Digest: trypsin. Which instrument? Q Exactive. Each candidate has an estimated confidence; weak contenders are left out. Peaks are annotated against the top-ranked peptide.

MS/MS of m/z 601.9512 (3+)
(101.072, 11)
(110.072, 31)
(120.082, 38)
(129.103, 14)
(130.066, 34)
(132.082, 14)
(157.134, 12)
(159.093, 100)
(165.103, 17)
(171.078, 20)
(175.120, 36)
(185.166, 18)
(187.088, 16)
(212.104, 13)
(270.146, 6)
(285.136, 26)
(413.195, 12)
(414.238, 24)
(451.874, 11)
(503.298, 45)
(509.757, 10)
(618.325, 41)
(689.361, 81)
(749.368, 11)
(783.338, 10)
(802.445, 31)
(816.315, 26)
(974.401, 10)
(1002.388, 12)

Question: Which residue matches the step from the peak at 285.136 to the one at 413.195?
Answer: The gap is 128.059, which matches glutamine (Q), residue mass 128.059.

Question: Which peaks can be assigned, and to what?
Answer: W immonium at 159.093 | y6 at 689.361 | y4 at 503.298 | y5 at 618.325 | F immonium at 120.082 | y1 at 175.120 | H immonium at 110.072 | y7 at 802.445 | b2 at 285.136 | b7 at 816.315 | b3 at 413.195 | b8 at 1002.388 | Q immonium at 101.072 | a8 at 974.401

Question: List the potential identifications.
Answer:
  FHQC[Carbamidomethyl]DAGWLADQTVR (prob. 99%)

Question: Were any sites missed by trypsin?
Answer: The peptide contains none.

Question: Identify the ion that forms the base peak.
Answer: The identity of the m/z 159.093 peak is W immonium: the immonium ion of tryptophan.

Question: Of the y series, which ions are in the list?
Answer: y1, y4, y5, y6 and y7.